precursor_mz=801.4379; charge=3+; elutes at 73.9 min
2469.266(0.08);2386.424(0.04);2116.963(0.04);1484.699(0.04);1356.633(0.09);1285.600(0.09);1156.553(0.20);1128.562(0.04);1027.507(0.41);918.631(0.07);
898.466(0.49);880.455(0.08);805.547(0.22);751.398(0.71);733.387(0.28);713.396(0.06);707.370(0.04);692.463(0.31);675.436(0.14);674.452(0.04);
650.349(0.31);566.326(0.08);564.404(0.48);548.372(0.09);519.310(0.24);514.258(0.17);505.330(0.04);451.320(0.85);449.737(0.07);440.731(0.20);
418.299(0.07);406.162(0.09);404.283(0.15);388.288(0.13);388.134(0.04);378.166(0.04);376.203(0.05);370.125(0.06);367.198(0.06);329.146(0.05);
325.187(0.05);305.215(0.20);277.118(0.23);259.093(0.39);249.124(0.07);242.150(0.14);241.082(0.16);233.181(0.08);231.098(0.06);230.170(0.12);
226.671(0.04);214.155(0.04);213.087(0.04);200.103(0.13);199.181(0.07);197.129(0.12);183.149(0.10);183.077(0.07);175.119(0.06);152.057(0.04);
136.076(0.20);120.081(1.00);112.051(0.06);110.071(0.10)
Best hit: (+304.21)-VDMTFEEEAQLLQLK(+304.21) - confident
Monoisotopic mass: 2401.3060 Da
Intensity explained: 77%
Backbone bonds with an ion: 14 of 14
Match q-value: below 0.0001
Species: Homo sapiens
Precursor neutral mass: 2401.292 Da
Peak assignments: 120.081 = immonium F | 451.320 = y1 | 751.398 = b4 | 898.466 = b5 | 564.404 = y2 | 1027.507 = b6 | 259.093 = int. EE | 692.463 = y3 | 650.349 = b3 | 733.387 = b4-18 | 519.310 = b2 | 277.118 = int. FE | 805.547 = y4 | 305.215 = tag ion | 1156.553 = b7 | 241.082 = int. EE-18 | 404.283 = b1 | 242.150 = int. QL | 675.436 = y3-17 | 200.103 = int. AQ | 406.162 = int. FEE | 1285.600 = b8 | 1356.633 = b9 | 880.455 = b5-18 | 249.124 = int. TF | 918.631 = y5 | 370.125 = int. EEE-18 | 231.098 = int. EE-28 | 329.146 = int. EAQ | 674.452 = y3-18 | 1484.699 = b10 | 388.134 = int. EEE | 1128.562 = a7 | 214.155 = int. QL-28 | 378.166 = int. TFE

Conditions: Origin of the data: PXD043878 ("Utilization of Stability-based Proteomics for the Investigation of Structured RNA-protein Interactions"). Source organism: Homo sapiens. Conditions of this sample: strain: LNCaP; material: nuclear lysate. The proteins were cleaved with trypsin. MS instrument: Orbitrap Exploris 480 | fragmentation: HCD.